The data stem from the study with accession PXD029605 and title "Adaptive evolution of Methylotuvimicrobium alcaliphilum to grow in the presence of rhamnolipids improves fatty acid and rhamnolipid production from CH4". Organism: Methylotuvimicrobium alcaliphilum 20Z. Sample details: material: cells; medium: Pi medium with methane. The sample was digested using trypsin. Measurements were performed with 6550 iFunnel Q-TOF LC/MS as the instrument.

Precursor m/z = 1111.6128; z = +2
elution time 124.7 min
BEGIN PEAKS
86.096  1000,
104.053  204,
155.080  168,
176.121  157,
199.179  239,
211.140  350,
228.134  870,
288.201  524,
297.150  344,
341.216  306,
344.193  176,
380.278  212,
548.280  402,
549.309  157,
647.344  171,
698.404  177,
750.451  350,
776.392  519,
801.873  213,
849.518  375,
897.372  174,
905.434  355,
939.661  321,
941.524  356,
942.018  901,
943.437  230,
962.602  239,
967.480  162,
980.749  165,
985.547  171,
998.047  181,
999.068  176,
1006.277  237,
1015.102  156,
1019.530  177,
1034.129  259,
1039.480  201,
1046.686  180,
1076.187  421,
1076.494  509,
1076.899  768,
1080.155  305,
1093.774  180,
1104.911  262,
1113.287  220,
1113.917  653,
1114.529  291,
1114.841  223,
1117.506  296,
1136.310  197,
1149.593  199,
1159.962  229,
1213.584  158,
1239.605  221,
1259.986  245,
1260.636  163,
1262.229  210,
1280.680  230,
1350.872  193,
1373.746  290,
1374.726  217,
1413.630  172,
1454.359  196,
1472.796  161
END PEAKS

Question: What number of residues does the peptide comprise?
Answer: It has 20 residues.

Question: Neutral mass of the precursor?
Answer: 2221.211 Da; that is (m/z − 1.00728) times 2.

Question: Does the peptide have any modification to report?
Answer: No, there is none to report.

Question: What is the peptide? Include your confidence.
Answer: INLPGAALVLELLEEVEMLR
Estimated confidence: good

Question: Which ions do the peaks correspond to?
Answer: {"288.201": "y2+", "548.280": "y4+", "647.344": "y5+", "776.392": "y6+", "905.434": "y7+", "1260.636": "y10+", "1373.746": "y11+", "1472.796": "y12+", "941.524": "y17++", "998.047": "y18++", "228.134": "b2+", "341.216": "b3+", "750.451": "b8+", "849.518": "b9+", "962.602": "b10+", "549.309": "b6-NH3+", "86.096": "immonium L/I", "104.053": "immonium M"}

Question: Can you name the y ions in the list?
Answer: y2, y4, y5, y6, y7, y10, y11, y12, y17 and y18.

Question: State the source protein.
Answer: Chaperone-modulator protein CbpM (MEALZ_2676, G4SYQ4), residues 76 to 95.

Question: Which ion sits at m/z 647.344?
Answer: Peak m/z 647.344 -> y5+: the last 5 residues (VEMLR), charge 1+.